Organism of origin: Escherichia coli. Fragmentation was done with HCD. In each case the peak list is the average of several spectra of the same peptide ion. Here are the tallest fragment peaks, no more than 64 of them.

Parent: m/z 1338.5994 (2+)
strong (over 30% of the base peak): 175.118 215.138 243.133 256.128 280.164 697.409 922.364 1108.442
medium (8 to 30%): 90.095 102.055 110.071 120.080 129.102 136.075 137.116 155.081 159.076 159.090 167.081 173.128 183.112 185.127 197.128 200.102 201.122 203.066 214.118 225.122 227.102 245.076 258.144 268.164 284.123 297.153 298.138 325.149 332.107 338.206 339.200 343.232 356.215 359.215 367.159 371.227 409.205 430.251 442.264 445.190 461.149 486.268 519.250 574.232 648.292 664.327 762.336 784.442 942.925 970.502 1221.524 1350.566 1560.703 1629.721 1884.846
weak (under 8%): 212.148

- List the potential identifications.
  EILSDEPGM(cam)SPLEIWC(cam)NESQER [0.85]; or EILSD(cam)EPGMSPLEIWC(cam)NESQER [0.05]; or EILSDE(cam)PGMSPLEIWC(cam)NESQER [0.05]
The site of the modification is ambiguous.

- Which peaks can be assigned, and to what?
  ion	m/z
a(1)	102.06
W immonium	159.09
y(1)	175.12
a(2)	215.14
b(2)-H2O	225.12
b(2)	243.13
internal-EPG	284.12
internal-SDE	332.11
b(3)-H2O	338.21
b(3)	356.22
internal-LSDE	445.19
y(4)	519.25
y(5)	648.29
y(6)	762.34
y(7)	922.36
y(8)	1108.44
y(9)	1221.52
y(10)	1350.57
y(12)	1560.70
y(13)-H2O	1629.72

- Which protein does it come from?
  Phosphoribosylformylglycinamidine synthase (purL, P15254), residues 529 to 550.

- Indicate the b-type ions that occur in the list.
  b2 and b3.

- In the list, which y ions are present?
  y1, y4, y5, y6, y7, y8, y9, y10 and y12.

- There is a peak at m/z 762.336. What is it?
  The ion y(6) accounts for m/z 762.336: the last 6 residues (NESQER), charge 1+.